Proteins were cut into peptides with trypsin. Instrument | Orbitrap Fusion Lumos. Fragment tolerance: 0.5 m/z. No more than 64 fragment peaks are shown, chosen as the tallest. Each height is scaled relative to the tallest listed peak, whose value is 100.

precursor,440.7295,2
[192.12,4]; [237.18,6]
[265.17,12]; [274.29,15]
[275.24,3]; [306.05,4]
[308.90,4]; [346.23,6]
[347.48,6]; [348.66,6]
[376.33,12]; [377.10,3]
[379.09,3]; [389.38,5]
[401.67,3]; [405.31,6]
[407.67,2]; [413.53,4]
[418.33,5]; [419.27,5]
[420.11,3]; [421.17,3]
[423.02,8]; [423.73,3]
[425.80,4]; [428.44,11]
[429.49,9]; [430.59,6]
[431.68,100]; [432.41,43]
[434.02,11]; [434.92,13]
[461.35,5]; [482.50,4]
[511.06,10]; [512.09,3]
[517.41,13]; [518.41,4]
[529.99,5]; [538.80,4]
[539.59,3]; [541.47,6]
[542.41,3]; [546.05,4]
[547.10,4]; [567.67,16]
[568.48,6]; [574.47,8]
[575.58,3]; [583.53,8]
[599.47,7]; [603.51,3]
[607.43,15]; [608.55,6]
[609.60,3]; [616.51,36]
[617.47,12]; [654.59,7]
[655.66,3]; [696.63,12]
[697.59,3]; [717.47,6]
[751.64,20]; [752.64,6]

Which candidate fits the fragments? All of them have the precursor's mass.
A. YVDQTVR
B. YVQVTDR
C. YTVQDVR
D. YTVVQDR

Option C.

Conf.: probable, 95%
Marked peaks: 237.18 is a2, 265.17 is b2, 274.29 is y2, 346.23 is b3-H2O, 389.38 is y3, 431.68 is precursor-H2O++, 517.41 is y4, 518.41 is y4 M+1, 599.47 is y5-NH3, 607.43 is b5, 608.55 is b5 M+1, 616.51 is y5, 617.47 is y5 M+1, 717.47 is y6